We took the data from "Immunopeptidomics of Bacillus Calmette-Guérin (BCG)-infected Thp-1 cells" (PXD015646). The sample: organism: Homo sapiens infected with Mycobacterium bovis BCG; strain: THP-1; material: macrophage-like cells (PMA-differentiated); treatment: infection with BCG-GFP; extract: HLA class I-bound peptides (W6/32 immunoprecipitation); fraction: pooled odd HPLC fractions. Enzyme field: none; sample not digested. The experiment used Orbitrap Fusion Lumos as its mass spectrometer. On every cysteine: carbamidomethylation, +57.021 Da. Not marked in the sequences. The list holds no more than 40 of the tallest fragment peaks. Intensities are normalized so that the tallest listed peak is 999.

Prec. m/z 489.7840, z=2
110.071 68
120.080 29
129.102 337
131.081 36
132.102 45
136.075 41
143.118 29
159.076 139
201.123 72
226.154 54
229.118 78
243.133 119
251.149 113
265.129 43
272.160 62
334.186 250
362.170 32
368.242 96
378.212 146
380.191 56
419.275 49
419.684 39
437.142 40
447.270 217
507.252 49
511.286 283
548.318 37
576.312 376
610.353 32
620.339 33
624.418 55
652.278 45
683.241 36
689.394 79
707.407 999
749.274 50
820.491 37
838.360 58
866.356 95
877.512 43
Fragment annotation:
  132.102 y1 +L
  511.286 y4 +HLE
  610.353 y5 +V
  707.407 y6 +P
  820.491 y7 +I
  877.512 y8 +G
  159.076 b2 +TG
  272.160 b3 +I
  243.133 y2-H2O
  689.394 y6-H2O
  131.081 a2
  251.149 HL internal
  334.186 PVH internal
  380.191 HLE internal
  447.270 IPVH internal
  576.312 PVHLE internal
  110.071 immonium H
Peptide call: TGIPVHLEL 99%
PTMs: none
Mass error: -1.2 ppm
Share of listed intensity explained: 66%
Bonds covered: 6 of 8
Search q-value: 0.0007
Measured neutral mass: 977.553 Da
Order taken from the database: H6-E8